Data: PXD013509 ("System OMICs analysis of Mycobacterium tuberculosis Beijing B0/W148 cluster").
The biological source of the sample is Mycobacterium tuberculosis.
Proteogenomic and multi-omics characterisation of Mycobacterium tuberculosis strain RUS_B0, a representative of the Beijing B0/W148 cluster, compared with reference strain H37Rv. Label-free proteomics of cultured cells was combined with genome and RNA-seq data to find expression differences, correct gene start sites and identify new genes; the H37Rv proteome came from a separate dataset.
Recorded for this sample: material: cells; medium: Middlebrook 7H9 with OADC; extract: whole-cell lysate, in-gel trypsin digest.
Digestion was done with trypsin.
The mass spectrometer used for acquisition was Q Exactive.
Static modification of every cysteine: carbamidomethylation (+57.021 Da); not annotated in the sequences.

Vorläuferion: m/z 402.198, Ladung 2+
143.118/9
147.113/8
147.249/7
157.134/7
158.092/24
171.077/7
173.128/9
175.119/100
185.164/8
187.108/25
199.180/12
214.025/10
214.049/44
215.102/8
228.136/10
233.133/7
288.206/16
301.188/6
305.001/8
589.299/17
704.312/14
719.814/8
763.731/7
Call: VDADLDR (prob. 0.30); else VDGEDLR (prob. 0.30); else none of these (prob. 0.40)
More than one sequence is compatible with the scan.
Observed mass: 802.381 Da
Fragment assignments, assuming the first: 175.119: y1, 589.299: y5, 704.312: y6, 215.102: b2, 158.092: y1-NH3, 187.108: a2